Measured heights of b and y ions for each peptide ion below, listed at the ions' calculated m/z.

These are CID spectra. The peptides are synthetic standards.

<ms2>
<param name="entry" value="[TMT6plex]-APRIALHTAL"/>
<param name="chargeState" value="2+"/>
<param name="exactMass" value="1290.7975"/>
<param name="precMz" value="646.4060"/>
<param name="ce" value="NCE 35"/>
<mass>301.207 369.745 426.287 441.246 494.816 496.306 545.340 554.330 580.859 625.367 667.445 738.451 851.566 988.625 991.605</mass>
<I>70 10 20 30 430 20 380 40 999 60 20 40 100 60 170</I>
<ion>"b1" "b5^2" "b6^2" "y4" "b7^2" "y9^2" "b8^2" "y5" "b9^2" "y6" "b4" "y7" "b6" "b7" "y9"</ion>
</ms2>

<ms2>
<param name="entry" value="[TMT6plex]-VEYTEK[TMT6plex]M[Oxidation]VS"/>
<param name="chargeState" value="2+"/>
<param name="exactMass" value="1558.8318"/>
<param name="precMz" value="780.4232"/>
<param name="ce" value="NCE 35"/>
<mass>458.281 604.850 678.368 709.412 727.902 851.435 1231.608</mass>
<I>250 500 500 250 999 250 250</I>
<ion>"b2" "b6^2" "b7^2" "y4" "b8^2" "b5" "y8"</ion>
</ms2>

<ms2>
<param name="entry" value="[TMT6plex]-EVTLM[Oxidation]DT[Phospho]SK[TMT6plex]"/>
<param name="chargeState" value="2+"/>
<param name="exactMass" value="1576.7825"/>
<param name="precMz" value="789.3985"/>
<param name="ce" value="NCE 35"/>
<mass>359.213 376.276 458.281 463.308 510.238 559.329 560.762 610.296 644.322 672.413 759.349 819.448 906.384 934.475 1019.468 1115.489 1120.516 1202.521 1219.584</mass>
<I>210 250 230 999 10 140 340 20 260 230 230 110 80 440 200 20 140 30 100</I>
<ion>"b1" "y1" "b2" "y2" "y6^2" "b3" "y7^2" "y8^2" "y3" "b4" "y4" "b5" "y5" "b6" "y6" "b7" "y7" "b8" "y8"</ion>
</ms2>

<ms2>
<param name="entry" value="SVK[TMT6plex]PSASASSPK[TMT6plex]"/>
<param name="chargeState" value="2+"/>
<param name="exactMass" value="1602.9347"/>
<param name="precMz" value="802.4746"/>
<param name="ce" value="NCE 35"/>
<mass>376.276 473.328 479.282 522.798 530.795 544.366 560.361 641.418 647.393 709.424 718.430 728.450 876.499 886.520 957.557 963.531 1044.589 1060.584 1131.621 1228.673</mass>
<I>110 450 10 10 10 659 90 20 120 709 80 50 50 60 90 30 90 999 180 30</I>
<ion>"y1" "y2" "b8^2" "b9^2" "y9^2" "b3" "y3" "b4" "y4" "y10^2" "y5" "b5" "y7" "b7" "b8" "y8" "b9" "y9" "b10" "b11"</ion>
</ms2>